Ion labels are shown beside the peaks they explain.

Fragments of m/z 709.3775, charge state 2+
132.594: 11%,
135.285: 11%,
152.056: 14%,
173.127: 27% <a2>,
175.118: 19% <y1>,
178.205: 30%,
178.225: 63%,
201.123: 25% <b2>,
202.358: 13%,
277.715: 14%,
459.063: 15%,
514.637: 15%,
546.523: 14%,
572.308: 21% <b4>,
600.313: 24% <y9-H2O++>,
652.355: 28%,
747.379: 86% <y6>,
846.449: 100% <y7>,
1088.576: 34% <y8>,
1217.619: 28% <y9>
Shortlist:
1) SLEK(gg)VC(cam)ADLIR, 0.99
Mods: a diglycine remnant of ubiquitin on K4 and carbamidomethylation on C6 | Elemental formula: C59H104N18O20S | Monoisotopic mass: 1416.7395 Da | Matched intensity: 61% | Cleavages seen: 5 of 10 | Source protein: Small ribosomal subunit protein uS10 (RPS20, P60866) | Observed mass: 1416.740 Da | Order not fixed by the main ion series: S1-L2, C6-I10

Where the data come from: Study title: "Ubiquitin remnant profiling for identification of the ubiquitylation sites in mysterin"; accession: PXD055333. Taxonomy: Homo sapiens. Protein digestion was performed with trypsin. Peptides were fragmented with HCD and the spectra were recorded on Orbitrap Fusion Lumos.